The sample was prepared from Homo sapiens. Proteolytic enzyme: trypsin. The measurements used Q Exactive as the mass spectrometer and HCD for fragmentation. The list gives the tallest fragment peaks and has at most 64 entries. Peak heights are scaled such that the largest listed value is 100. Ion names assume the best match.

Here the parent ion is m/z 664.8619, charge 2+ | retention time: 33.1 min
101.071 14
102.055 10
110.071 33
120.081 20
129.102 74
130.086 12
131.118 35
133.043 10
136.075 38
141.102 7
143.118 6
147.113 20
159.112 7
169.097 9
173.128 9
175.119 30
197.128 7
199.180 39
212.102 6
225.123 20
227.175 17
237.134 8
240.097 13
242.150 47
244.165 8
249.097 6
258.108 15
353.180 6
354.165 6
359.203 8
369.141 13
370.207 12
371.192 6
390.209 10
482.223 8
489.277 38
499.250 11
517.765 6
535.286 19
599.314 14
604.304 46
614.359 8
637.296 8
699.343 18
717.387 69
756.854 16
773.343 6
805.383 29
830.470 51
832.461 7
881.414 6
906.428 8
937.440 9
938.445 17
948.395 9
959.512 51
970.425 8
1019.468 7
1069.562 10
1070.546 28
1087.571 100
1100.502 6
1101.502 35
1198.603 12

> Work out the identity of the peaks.
1087.571 = y9, 717.387 = y6, 959.512 = y8, 830.470 = y7, 242.150 = b2, 604.304 = y5, 199.180 = internal IL-CO, 489.277 = y4, 175.119 = y1, 1070.546 = y9-NH3, 225.123 = b2-NH3, 535.286 = y9-H2O²⁺, 227.175 = internal IL, 258.108 = internal QE, 599.314 = y10-H2O²⁺, 101.071 = immonium Q, 240.097 = internal QE-H2O, 1198.603 = y10-NH3, 370.207 = b3, 499.250 = b4, 390.209 = y3, 1069.562 = y9-H2O, 102.055 = immonium E, 482.223 = b4-NH3, 371.192 = internal QEI, 353.180 = b3-NH3

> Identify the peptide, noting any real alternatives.
LQQEILDVQSR
Match confidence: firm, 99%

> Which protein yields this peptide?
Advillin (AVIL, O75366), residues 607 to 617.

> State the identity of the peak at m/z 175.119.
m/z 175.119 is due to y1, that is, the last residue (R), charge 1+.

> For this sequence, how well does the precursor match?
Using the theoretical m/z of 664.8621, one obtains an error of -0.2 ppm.